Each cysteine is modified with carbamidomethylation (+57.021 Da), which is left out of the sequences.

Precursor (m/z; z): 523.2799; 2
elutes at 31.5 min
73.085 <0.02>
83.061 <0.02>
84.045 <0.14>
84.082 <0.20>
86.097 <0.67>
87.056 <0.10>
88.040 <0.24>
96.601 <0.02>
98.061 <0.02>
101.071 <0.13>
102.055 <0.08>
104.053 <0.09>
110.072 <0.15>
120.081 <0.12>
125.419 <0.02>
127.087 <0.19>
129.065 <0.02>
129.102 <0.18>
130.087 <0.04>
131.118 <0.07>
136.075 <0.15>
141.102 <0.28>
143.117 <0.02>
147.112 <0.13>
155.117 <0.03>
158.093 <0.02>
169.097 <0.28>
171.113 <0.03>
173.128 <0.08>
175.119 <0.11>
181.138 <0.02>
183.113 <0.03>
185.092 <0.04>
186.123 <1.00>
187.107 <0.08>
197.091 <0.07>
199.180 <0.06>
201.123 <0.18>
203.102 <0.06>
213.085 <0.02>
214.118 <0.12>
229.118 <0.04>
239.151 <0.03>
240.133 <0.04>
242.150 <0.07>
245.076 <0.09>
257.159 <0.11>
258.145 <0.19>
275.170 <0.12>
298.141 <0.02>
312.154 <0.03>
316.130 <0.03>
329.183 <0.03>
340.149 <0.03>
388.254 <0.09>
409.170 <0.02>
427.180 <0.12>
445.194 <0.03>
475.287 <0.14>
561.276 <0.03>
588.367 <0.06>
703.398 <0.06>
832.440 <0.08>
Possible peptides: {"NVEDISLQK": "99%"}
Monoisotopic mass: 1044.5451 Da; Precursor error: +0.1 ppm; Share of listed intensity explained: 66%; Organism: Homo sapiens; Observed mass: 1044.545 Da
Identified fragments: 84.045 is imm E-H2O, 84.082 is imm K-NH3, 86.097 is imm L/I, 87.056 is a1, 88.040 is imm D, 101.071 is imm Q, 102.055 is imm E, 129.102 is y1-H2O, 130.087 is y1-NH3, 147.112 is y1, 173.128 is int. IS-CO, 183.113 is int. IS-H2O, 186.123 is a2, 197.091 is b2-NH3, 201.123 is int. IS, 214.118 is b2, 229.118 is int. VE, 242.150 is int. LQ, 245.076 is int. ED, 257.159 is y2-H2O, 258.145 is y2-NH3, 275.170 is y2, 329.183 is int. SLQ, 388.254 is y3, 445.194 is int. EDIS, 475.287 is y4, 588.367 is y5, 703.398 is y6, 832.440 is y7

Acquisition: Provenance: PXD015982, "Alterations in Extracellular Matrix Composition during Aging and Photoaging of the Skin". The sample under study is from Homo sapiens. Cryo-milled skin was extracted step-wise into a cellular fraction (NaCl/CHAPS), a soluble ECM fraction (chaotrope) and an insoluble ECM fraction (CNBr digest). Each fraction was digested by FASP with trypsin and analysed by nanoLC C18 120-min gradient on an LTQ Orbitrap Velos with top-20 CID. Sample conditions: material: skin, forearm (sun-exposed). Digested with trypsin. Measurements were performed with LTQ Orbitrap Velos as the instrument.